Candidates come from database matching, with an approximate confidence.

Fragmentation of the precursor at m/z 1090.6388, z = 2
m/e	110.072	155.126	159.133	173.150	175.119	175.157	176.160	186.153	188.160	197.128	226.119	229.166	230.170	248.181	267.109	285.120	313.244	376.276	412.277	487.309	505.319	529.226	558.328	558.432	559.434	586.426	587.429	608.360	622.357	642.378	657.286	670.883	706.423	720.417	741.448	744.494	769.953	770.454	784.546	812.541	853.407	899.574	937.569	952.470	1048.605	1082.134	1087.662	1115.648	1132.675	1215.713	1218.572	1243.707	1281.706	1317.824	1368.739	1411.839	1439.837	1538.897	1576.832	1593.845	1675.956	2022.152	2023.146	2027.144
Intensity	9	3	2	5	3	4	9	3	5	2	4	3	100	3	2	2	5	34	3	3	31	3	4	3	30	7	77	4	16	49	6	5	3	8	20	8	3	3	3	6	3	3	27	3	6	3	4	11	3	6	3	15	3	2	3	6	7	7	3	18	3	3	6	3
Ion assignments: 376.276 = y_1; 505.319 = y_2; 642.378 = y_3; 741.448 = y_4; 937.569 = y_6; 1281.706 = y_9; 1368.739 = y_10; 1593.845 = y_12; 587.429 = b_1; 812.541 = b_3; 899.574 = b_4; 1115.648 = b_6; 558.328 = b_6(2+); 1243.707 = b_7; 622.357 = b_7(2+); 670.883 = b_8(2+); 1439.837 = b_9; 720.417 = b_9(2+); 1538.897 = b_10; 769.953 = b_10(2+); 1675.956 = b_11; 487.309 = y_2-H2O; 1048.605 = y_7-NH3; 1576.832 = y_12-NH3; 559.434 = a_1; 784.546 = a_3; 1215.713 = a_7; 1411.839 = a_9; 1082.134 = precursor-NH3(2+); 197.128 = internal PV; 226.119 = internal PQ; 267.109 = internal HE; 529.226 = internal PQSSE; 657.286 = internal PQSSEQ; 110.072 = imm H; 230.170 = intact tag; 770.454 = b_10(2+) 13C
Plausible peptides: {"[TMT6plex]-K[TMT6plex]PQSSEQPVVHEK[TMT6plex]": "99%"}
Chemical formula: C88[13C]12H165N22[15N]3O28; Error: +2.8 ppm; Backbone bonds with an ion: 10 of 12; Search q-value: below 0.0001; From protein: Calpastatin (Cast, P51125)

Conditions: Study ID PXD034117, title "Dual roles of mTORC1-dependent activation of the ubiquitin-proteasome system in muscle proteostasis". The biological material was derived from Mus musculus. Digested with trypsin. Measured on Q Exactive HF.